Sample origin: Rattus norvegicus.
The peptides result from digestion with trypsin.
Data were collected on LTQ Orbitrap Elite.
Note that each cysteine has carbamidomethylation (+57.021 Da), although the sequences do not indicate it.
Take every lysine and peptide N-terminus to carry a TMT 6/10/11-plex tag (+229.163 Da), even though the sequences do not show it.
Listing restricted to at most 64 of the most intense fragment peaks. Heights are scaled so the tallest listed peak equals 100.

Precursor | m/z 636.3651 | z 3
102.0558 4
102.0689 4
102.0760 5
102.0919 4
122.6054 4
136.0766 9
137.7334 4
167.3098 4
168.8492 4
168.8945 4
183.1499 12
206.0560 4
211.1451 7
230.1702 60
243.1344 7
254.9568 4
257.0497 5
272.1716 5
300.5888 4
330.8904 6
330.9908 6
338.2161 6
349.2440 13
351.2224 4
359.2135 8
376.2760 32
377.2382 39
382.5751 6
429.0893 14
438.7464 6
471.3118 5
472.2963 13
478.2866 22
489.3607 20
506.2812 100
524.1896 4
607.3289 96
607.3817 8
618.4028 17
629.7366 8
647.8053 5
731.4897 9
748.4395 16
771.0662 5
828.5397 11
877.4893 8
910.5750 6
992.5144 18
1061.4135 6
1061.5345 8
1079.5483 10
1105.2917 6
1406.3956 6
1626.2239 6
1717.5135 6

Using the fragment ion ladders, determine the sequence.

The neutral mass calculated from the precursor m/z 636.3651 and charge 3+ is 1906.073 Da.

y series, read from the C-terminus, starting from water plus a proton (19.018):
y1 376.2760: +357.2582 = K(+229.16)
y2 489.3607: +113.0847 = L/I
y3 618.4028: +129.0421 = E
y4 731.4897: +113.0869 = L/I
y5 828.5397: +97.0500 = P
Beyond the last y ion, up to the whole peptide (MH+): 1078.54 = an unread stretch

Starting from a proton (1.007), the b series reads from the N-terminus:
b1 359.2135: +358.2062 = E with the terminal +229.16
b2 472.2963: +113.0828 = L/I
b4 748.4395: +276.1432 = a gap consistent with L/I + Y
b5 877.4893: +129.0498 = E
b6 992.5144: +115.0251 = D
b7 1079.5483: +87.0339 = S

So far the sequence reads EL[276.1432]EDSPLELK, with masses in place of the unread parts. I and L are not distinguished.

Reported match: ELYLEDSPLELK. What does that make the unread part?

276.1432: YL, 276.147 by calculation
Total: 1906.070 Da calculated, 1906.073 Da from the precursor.

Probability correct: 99%
Annotated peaks: 102.06 is imm E | 136.08 is imm Y | 230.17 is intact tag | 359.21 is b1 | 376.28 is y1 | 472.30 is b2 | 489.36 is y2 | 618.40 is y3 | 731.49 is y4 | 748.44 is b4 | 828.54 is y5 | 877.49 is b5 | 992.51 is b6 | 1061.53 is b7-H2O | 1079.55 is b7